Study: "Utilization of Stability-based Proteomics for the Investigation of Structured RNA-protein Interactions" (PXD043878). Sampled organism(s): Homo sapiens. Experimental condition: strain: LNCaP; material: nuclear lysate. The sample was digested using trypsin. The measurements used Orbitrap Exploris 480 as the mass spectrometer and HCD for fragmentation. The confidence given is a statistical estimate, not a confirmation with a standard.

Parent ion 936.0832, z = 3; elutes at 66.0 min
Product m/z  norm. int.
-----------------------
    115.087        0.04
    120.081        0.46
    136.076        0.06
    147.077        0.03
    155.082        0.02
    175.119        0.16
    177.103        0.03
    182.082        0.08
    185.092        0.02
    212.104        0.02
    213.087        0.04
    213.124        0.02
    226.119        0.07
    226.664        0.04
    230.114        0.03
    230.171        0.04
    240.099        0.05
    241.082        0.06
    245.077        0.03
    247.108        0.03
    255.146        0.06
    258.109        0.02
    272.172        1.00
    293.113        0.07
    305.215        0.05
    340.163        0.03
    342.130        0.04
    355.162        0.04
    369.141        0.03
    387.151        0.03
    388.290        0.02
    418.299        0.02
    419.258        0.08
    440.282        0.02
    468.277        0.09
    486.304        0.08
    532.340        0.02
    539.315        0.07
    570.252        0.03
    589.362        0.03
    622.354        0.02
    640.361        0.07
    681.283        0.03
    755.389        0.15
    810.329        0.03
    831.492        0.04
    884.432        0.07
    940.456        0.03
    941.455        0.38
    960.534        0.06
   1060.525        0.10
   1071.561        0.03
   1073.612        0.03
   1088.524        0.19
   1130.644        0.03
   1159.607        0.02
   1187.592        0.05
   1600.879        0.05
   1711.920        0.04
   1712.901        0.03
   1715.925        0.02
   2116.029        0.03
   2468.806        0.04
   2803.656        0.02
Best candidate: [TMTpro]-YATDEGFVIPDEGGPQEEQEEY
Confidence: 0.90
Modified residues: a TMTpro tag on the N-terminus; Theoretical neutral mass: 2805.2466 Da; Intensity explained: 45%; Bond coverage: 9 of 21; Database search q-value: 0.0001; From protein: Microtubule-associated protein RP/EB family member 1 (MAPRE1, Q15691); Residues: 247-268; Observed mass: 2805.228 Da; Order not shown by the fragments: I9-E21
Fragment matches: 120.081 (immonium F) | 136.076 (immonium Y) | 182.082 (y1) | 212.104 (internal GGP) | 293.113 (y2-H2O) | 305.215 (cleaved tag) | 340.163 (internal GGPQ) | 342.130 (internal PDE) | 355.162 (internal PQE) | 369.141 (internal QEE-H2O) | 387.151 (internal QEE) | 440.282 (a1) | 468.277 (b1) | 539.315 (b2) | 622.354 (b3-H2O) | 640.361 (b3) | 755.389 (b4) | 884.432 (b5) | 941.455 (b6) | 1060.525 (a7) | 1088.524 (b7) | 1187.592 (b8)